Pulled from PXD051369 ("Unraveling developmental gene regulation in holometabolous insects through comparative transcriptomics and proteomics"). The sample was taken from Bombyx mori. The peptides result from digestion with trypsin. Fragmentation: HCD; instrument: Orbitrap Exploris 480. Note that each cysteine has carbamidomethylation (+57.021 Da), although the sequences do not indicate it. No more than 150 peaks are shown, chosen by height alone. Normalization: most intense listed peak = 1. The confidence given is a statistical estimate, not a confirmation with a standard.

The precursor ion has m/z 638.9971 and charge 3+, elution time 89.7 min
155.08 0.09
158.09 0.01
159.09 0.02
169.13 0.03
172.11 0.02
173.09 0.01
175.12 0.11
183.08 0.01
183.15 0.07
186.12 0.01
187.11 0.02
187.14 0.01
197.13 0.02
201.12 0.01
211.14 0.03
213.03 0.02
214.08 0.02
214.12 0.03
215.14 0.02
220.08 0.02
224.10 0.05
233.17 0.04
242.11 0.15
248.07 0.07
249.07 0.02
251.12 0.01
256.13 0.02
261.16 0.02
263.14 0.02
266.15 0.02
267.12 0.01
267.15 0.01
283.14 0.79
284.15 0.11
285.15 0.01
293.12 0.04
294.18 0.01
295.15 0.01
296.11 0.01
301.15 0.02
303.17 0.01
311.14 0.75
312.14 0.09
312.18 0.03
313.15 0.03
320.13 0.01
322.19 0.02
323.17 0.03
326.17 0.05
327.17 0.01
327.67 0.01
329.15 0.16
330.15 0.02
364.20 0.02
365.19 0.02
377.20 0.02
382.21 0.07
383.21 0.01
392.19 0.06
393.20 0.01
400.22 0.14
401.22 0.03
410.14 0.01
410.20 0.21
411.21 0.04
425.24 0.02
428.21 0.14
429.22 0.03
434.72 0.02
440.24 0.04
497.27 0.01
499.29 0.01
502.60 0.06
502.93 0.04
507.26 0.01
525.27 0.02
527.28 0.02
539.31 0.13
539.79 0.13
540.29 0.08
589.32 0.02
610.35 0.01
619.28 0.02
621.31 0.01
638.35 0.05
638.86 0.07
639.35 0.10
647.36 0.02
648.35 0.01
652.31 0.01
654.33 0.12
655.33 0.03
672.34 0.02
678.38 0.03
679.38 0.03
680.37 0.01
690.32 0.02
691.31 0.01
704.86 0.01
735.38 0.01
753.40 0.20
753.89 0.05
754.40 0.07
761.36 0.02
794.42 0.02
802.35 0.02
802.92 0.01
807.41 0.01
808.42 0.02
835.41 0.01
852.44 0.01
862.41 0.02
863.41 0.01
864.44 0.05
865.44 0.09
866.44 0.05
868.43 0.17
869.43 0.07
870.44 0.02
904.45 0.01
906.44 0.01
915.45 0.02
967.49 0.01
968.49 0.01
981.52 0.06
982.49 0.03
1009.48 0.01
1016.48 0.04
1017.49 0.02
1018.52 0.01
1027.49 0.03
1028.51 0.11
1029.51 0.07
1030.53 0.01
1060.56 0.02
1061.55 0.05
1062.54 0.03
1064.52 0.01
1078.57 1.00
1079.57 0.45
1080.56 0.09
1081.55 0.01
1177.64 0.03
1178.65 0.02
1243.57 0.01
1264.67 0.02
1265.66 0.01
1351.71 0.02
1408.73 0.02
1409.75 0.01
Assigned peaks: 175.12 [y1 +R], 312.18 [y2 +H], 440.24 [y3 +Q], 539.31 [y4 +V], 654.33 [y5 +D], 327.67 [y5^2], 753.40 [y6 +V], 377.20 [y6^2], 868.43 [y7 +D], 434.72 [y7^2], 981.52 [y8 +I], 1078.57 [y9 +P], 539.79 [y9^2], 1177.64 [y10 +V], 589.32 [y10^2], 1264.67 [y11 +S], 1351.71 [y12 +S], 1408.73 [y13 +G], 704.86 [y13^2], 502.60 [y14^3 +P], 802.92 [y15^2 +V], 311.14 [b2 +FY], 410.20 [b3 +V], 507.26 [b4 +P], 158.09 [y1-17], 295.15 [y2-17], 735.38 [y6-18], 1060.56 [y9-18], 1061.55 [y9-17], 794.42 [y15-17^2], 293.12 [b2-18], 392.19 [b3-18], 862.41 [b16-17^2], 283.14 [a2], 382.21 [a3], 155.08 [int. PG], 169.13 [int. VP-28], 183.15 [int. PI-28], 187.11 [int. SV], 197.13 [int. VP], 211.14 [int. PI], 224.10 [int. PGS-18], 242.11 [int. PGS], 263.14 [int. YV], 326.17 [int. PID], 329.15 [int. PGSS], 425.24 [int. VPID], 428.21 [int. PGSSV], 525.27 [int. PGSSVP], 284.15 [a2 isotope], 285.15 [a2 2nd isotope], 312.14 [b2 isotope], 313.15 [b2 2nd isotope], 327.17 [int. PID isotope], 330.15 [int. PGSS isotope], 383.21 [a3 isotope], 393.20 [b3-18 isotope], 411.21 [b3 isotope], 429.22 [int. PGSSV isotope], 502.93 [y14^3 isotope], 540.29 [y9^2 isotope], 655.33 [y5 isotope], 754.40 [y6 isotope], 869.43 [y7 isotope], 870.44 [y7 2nd isotope], 1062.54 [y9-17 isotope], 1079.57 [y9 isotope], 1080.56 [y9 2nd isotope], 1178.65 [y10 isotope]
Matches:
* FYVPGSSVPIDVDVQHR, probability 99%
Monoisotopic mass: 1913.9636 Da | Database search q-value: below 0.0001 | Precursor neutral mass: 1913.969 Da | Order not fixed by the main ion series: F1-Y2